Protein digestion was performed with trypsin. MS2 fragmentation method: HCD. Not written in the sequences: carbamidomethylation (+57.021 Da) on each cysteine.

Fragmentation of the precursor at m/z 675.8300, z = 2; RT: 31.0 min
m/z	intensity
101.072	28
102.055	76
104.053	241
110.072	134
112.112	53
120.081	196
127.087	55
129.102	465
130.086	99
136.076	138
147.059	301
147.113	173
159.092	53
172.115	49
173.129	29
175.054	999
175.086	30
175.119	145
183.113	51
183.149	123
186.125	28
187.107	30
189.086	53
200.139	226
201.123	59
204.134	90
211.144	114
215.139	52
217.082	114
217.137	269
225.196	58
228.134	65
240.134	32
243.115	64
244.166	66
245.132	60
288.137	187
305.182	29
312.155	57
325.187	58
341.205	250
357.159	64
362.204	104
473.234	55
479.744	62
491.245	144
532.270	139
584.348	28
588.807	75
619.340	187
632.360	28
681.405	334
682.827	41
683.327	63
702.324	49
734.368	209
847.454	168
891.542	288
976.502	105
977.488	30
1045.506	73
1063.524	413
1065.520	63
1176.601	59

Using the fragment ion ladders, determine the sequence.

At charge 2+, a precursor m/z of 675.8300 gives a neutral mass of 1349.645 Da.

y ions in order from the C-terminus, measured from water plus a proton (19.018):
y1 147.113: +128.095 = K
y2 204.134: +57.021 = G
y3 305.182: +101.048 = T
y4 362.204: +57.022 = G
y5 491.245: +129.041 = E
y6 619.340: +128.095 = K
y7 734.368: +115.028 = D
y8 847.454: +113.086 = L/I
y9 976.502: +129.048 = E
y10 1063.524: +87.022 = S
y11 1176.601: +113.077 = L/I
Whole peptide (MH+) minus the last y ion: 174.05 = perhaps S + S

From a start of one proton (1.007), the b ions read from the N-terminal end:
b(n) 175.054: +174.047 = perhaps S + S
b(n) 288.137: +113.083 = L/I

Putting the steps together: {174.047}LSELDKEGTGK. This is not a full sequence. L is written for L/I.

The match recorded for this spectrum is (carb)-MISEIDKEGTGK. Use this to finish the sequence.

Gap 174.047 -> (carb)-M (174.046)
The whole peptide comes to 1349.650 Da, against 1349.645 measured.

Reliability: 0.99
Fragment ions: 147.113 y1, 204.134 y2, 305.182 y3, 362.204 y4, 491.245 y5, 619.340 y6, 734.368 y7, 847.454 y8, 976.502 y9, 1063.524 y10, 532.270 y10++, 1176.601 y11, 588.807 y11++, 175.054 b1, 288.137 b2, 129.102 y1-H2O, 130.086 y1-NH3, 186.125 y2-H2O, 187.107 y2-NH3, 473.234 y5-H2O, 479.744 y9-H2O++, 1045.506 y10-H2O, 357.159 b3-H2O, 147.059 a1, 173.129 IS-CO internal, 183.113 IS-H2O internal, 189.086 SE-CO internal, 201.123 IS internal, 217.082 SE internal, 102.055 immonium E, 104.053 immonium M